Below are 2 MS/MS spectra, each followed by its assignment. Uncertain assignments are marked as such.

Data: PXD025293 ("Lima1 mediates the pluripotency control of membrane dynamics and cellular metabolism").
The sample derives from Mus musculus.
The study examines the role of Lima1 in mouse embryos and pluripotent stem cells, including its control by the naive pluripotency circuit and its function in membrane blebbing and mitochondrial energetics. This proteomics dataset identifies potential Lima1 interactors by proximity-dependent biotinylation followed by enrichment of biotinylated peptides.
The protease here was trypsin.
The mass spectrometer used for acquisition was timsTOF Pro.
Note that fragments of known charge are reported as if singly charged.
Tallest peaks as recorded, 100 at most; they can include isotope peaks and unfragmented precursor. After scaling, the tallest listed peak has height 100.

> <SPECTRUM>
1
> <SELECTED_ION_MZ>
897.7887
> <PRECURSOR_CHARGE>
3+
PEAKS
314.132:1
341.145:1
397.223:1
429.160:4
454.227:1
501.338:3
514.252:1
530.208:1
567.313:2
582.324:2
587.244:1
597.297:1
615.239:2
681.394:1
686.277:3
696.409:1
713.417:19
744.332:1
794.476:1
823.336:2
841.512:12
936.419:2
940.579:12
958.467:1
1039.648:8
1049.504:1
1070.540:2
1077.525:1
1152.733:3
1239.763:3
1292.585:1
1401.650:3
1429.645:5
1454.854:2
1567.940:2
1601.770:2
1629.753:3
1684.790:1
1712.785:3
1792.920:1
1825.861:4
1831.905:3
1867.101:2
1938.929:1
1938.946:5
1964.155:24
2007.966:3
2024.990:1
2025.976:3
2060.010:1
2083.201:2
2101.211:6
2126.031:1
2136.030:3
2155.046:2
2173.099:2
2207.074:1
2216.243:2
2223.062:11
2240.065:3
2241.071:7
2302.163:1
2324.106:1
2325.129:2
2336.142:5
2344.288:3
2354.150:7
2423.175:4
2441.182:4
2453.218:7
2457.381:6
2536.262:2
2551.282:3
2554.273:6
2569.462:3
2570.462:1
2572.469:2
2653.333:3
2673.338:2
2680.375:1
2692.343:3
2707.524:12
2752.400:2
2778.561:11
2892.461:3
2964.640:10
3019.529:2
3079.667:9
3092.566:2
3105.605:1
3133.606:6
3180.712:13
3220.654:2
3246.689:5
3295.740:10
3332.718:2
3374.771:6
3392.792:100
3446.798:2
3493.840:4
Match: QYVQLDLPAFALTC[Carbamidomethyl]LTLM[Oxidation]PHSEK
ID confidence: weak, 60%
Other candidates: something unlisted (weak, 40%)
Precursor neutral mass: 2690.344 Da
Identified fragments: 597.297 y5, 744.332 y6, 958.467 y8, 1831.905 y16, 2060.010 y18, 2173.099 y19

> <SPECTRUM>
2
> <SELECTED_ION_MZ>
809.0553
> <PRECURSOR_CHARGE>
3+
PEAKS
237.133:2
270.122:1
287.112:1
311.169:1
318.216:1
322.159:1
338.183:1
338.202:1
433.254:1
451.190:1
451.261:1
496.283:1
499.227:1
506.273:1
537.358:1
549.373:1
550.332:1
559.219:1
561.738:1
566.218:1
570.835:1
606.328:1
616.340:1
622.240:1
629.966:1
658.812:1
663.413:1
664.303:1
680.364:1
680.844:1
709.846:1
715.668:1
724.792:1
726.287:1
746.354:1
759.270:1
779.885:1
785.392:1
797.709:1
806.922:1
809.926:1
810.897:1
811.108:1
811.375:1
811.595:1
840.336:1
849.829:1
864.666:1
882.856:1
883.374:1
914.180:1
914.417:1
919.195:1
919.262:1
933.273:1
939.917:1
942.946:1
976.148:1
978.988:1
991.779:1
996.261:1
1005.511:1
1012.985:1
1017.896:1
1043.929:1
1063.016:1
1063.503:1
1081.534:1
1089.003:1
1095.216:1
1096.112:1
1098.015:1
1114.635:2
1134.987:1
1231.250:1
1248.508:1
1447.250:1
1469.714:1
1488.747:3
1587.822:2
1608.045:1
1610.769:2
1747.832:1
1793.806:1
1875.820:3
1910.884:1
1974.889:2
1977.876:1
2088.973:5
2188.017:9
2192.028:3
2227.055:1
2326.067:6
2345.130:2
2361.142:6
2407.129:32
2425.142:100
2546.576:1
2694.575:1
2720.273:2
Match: VHTIVISVQHDEEVC[Carbamidomethyl]LDEM[Oxidation]R
ID confidence: strong, 90%
Other candidates: none in contention
Modifications: carbamidomethylation on C15 and oxidation on M19
Backbone bonds with an ion: 11 of 19
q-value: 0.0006
Precursor neutral mass: 2424.144 Da
Identified fragments: 237.133 b2, 322.159 y2, 338.183 b3, 433.254 b4-H2O, 451.190 y3, 451.261 b4, 550.332 b5, 566.218 y4, 606.328 b11-H2O²⁺, 663.413 b6, 724.792 y11²⁺, 785.392 b14-NH3²⁺, 978.988 b17-H2O²⁺, 1114.635 b10, 1469.714 b13-H2O, 1875.820 y15, 1910.884 y16-CH4SO, 1974.889 y16, 2326.067 y19, 2425.142 precursor